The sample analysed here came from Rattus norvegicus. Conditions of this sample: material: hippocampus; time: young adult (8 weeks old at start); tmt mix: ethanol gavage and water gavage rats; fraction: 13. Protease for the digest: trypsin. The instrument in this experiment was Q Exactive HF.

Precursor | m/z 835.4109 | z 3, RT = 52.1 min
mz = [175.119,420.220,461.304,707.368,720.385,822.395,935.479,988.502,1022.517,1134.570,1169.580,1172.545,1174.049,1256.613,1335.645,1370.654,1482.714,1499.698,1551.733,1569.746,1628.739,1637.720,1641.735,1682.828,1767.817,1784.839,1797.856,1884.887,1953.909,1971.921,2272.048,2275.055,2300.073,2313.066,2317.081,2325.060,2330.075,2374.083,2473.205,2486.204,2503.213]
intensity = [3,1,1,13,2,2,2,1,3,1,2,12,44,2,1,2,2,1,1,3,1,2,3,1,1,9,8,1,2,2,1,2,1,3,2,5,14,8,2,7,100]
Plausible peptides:
1. (tmtpro)-GVSGDREENSFSLN(deam)SSISSAR - 99%
Formula: C96[13C]7H167N29[15N]2O41
Calculated monoisotopic mass: 2503.2111 Da
Mass error: -0.1 ppm
Bonds covered: 15 of 20
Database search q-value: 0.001
Source protein: Microtubule-associated protein 2 (Map2, P15146)
Residues: 1560-1580
Precursor neutral mass: 2503.211 Da
Ions assigned:
y1	175.119
y4	420.220
b2	461.304
y7	707.368
b5	720.385
y8	822.395
y9	935.479
b7-NH3	988.502
y10	1022.517
b8	1134.570
y11	1169.580
y12	1256.613
b10	1335.645
y13	1370.654
b11	1482.714
y14	1499.698
b12-H2O	1551.733
b12	1569.746
y15	1628.739
b13	1682.828
y16-NH3	1767.817
y16	1784.839
b14	1797.856
b15	1884.887
b16-H2O	1953.909
b16	1971.921
b20-NH3	2313.066